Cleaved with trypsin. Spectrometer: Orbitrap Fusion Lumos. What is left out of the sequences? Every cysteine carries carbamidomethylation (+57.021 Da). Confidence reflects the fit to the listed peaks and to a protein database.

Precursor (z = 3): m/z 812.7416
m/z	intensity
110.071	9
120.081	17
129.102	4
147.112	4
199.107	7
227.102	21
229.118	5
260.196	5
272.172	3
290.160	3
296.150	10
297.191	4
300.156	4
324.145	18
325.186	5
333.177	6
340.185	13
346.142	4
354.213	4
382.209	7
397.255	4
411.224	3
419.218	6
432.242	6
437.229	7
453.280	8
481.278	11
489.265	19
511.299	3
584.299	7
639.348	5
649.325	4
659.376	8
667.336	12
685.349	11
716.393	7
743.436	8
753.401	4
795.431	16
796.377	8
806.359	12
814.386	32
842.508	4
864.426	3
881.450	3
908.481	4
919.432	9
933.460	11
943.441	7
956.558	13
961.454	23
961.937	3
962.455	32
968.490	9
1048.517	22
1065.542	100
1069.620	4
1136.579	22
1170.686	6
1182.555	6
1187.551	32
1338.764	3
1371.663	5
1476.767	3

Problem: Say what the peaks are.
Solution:
* 110.071 = Imm-H
* 120.081 = Imm-F
* 129.102 = y1-H2O+
* 147.112 = y1+
* 199.107 = internal PE-CO
* 227.102 = internal PE
* 260.196 = y2+
* 296.150 = a2+
* 324.145 = b2+
* 340.185 = internal PEL
* 397.255 = y3+
* 411.224 = internal PELA
* 419.218 = b3-H2O+
* 437.229 = b3+
* 511.299 = y4+
* 584.299 = b4+
* 667.336 = b5-H2O+
* 685.349 = b5+
* 753.401 = y6+
* 796.377 = b6-H2O+
* 814.386 = b6+
* 864.426 = y7-NH3+
* 881.450 = y7+
* 933.460 = a7+
* 943.441 = b7-H2O+
* 961.454 = b7+
* 968.490 = y8+
* 1048.517 = y9-NH3+
* 1065.542 = y9+
* 1136.579 = y10+
* 1187.551 = b9+
* 1371.663 = b11+

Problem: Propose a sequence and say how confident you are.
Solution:
1. HWLFTEFPELAPSQNQNHLK, high

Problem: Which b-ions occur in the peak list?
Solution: b2, b3, b4, b5, b6, b7, b9 and b11.